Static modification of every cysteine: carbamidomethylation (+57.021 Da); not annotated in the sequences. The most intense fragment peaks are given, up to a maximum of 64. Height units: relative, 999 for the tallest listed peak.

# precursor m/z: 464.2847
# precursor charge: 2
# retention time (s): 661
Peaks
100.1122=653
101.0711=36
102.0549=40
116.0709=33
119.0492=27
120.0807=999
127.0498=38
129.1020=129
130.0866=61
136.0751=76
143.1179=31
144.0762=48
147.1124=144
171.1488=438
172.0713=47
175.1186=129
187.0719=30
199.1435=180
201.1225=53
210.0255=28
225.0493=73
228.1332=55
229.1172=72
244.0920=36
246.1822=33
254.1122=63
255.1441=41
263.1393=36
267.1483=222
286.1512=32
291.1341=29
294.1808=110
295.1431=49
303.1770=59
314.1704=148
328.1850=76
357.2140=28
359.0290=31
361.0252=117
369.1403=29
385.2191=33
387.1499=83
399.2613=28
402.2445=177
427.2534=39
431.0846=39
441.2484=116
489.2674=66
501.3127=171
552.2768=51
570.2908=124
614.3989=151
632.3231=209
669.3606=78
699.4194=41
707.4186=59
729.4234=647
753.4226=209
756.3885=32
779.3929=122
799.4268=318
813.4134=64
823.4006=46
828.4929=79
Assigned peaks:
- 175.1186: y1+ +R
- 303.1770: y3+ +GA
- 402.2445: y4+ +V
- 501.3127: y5+ +V
- 614.3989: y6+ +L
- 729.4234: y7+ +D
- 828.4929: y8+ +V
- 199.1435: b2+ +VV
- 314.1704: b3+ +D
- 427.2534: b4+ +L
- 286.1512: y3-NH3+
- 385.2191: y4-NH3+
- 171.1488: a2+
- 399.2613: a4+
- 228.1332: internal VGA
- 328.1850: internal VDL
Top candidate: VVDLVVGAR (99%)
Modified residues: none | Precursor error: -0.1 ppm | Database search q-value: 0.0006 | Precursor neutral mass: 926.555 Da

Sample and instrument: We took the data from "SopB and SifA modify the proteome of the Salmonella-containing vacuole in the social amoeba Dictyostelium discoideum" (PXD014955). Species listed for the study: Dictyostelium discoideum and Salmonella enterica subsp. enterica serovar Typhimurium str. 14028S. Recorded for this sample: fraction: gel slice 1. Proteins were digested with trypsin. Which instrument and fragmentation? Q Exactive and HCD.